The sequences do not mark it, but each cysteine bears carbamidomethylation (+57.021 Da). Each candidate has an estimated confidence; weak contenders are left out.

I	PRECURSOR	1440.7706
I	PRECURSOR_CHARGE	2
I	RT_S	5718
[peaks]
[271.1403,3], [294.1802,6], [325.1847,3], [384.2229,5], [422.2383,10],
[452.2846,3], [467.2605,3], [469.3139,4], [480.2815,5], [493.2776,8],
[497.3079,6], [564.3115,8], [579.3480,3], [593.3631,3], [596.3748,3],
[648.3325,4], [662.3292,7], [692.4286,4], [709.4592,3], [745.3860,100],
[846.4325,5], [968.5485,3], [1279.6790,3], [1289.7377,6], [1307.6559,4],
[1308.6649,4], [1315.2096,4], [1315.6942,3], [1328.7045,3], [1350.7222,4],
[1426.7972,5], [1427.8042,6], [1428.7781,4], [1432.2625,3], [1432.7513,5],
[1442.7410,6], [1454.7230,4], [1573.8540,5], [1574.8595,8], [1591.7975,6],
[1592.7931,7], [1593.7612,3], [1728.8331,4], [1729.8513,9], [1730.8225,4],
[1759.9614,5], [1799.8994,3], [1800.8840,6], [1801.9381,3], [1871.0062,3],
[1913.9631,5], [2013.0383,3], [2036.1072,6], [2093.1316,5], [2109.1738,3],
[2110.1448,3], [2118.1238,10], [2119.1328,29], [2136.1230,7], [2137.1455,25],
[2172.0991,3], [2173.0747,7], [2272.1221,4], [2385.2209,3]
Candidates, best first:
1. LLGNVLVCVLAHHFGKEFTPPVQAAY, probability 90%
Modified residues: only the fixed ones; Error: +3.8 ppm; Matched intensity: 69%; Backbone bonds with an ion: 11 of 25; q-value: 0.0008; Neutral mass: 2879.527 Da; Cleavage: one end was not made by the enzyme; Residues the ladder does not order: L1-V5, L6-V7, C8-V9, G15-F18, P21-Y26
Annotated peaks: y7 at 745.3860 | b19-17 at 2119.1328 | internal PPVQ at 422.2383 | b19-18 at 2118.1238 | y15 isotope at 1729.8513 | b14 isotope at 1574.8595 | internal PPVQAA at 564.3115 | internal PPVQA at 493.2776 | b19 at 2136.1230 | y14 isotope at 1592.7931 | b5 at 497.3079 | b13 isotope at 1427.8042 | internal PPV at 294.1802 | b12 at 1289.7377 | y14 at 1591.7975 | internal LGNV at 384.2229 | b5-17 at 480.2815 | y8 at 846.4325 | b14 at 1573.8540 | b13 at 1426.7972 | y15 at 1728.8331 | y12 isotope at 1308.6649 | y12 at 1307.6559 | y6 at 648.3325 | a5 at 469.3139 | b7-17 at 692.4286 | y13 at 1454.7230 | internal PVQAA at 467.2605 | y16 at 1799.8994 | internal PVQ at 325.1847 | b7 at 709.4592 | b9 at 968.5485 | b6-17 at 593.3631 | b17-17 at 1871.0062 | internal GNV at 271.1403 | precursor-17^2+ at 1432.2625

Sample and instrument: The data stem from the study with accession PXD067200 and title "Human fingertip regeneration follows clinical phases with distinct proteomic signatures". Sampled organism(s): Homo sapiens. The sample: material: wound fluid; clinical group: fingertip amputation wound; treatment: silicone finger cap. The peptides result from digestion with trypsin. Analysis was carried out on Q Exactive HF.